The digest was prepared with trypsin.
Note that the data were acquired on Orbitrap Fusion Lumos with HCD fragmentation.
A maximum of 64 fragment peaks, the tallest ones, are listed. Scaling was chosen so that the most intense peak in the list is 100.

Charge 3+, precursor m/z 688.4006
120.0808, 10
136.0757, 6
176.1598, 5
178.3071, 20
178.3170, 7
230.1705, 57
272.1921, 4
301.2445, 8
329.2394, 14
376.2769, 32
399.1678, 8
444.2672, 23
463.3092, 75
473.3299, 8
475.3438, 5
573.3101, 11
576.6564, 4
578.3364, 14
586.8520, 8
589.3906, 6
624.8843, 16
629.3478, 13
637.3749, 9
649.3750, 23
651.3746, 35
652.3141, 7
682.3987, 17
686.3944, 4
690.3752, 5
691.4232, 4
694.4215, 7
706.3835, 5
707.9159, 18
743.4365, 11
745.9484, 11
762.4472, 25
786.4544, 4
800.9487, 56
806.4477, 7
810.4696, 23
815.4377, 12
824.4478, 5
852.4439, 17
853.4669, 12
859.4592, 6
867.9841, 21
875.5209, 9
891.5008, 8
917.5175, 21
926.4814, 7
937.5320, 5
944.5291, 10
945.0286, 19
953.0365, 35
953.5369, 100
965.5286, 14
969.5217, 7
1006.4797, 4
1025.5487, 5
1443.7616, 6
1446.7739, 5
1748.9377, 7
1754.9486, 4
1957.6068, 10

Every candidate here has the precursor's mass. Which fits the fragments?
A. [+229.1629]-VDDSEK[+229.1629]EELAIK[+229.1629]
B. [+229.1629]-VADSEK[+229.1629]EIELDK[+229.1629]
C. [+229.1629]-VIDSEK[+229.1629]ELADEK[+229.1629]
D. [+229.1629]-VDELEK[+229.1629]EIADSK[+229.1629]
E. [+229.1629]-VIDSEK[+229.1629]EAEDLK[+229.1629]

It's D: [+229.1629]-VDELEK[+229.1629]EIADSK[+229.1629]. The b and y ion matches total 5 for A, 3 for B, 3 for C, 19 for D and 3 for E.

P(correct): 99%
Fragment annotation:
- 463.3092: y2
- 230.1705: whole tag
- 800.9487: b10++
- 651.3746: b7++
- 376.2769: y1
- 810.4696: y10++
- 444.2672: b2
- 649.3750: y4
- 867.9841: y11++
- 707.9159: b8++
- 682.3987: precursor-H2O+++
- 624.8843: y7++
- 329.2394: b1
- 578.3364: y3
- 815.4377: b5
- 573.3101: b3
- 743.4365: b9++
- 745.9484: y9++
- 891.5008: y6
- 301.2445: a1
- 586.8520: b6++
- 686.3944: b4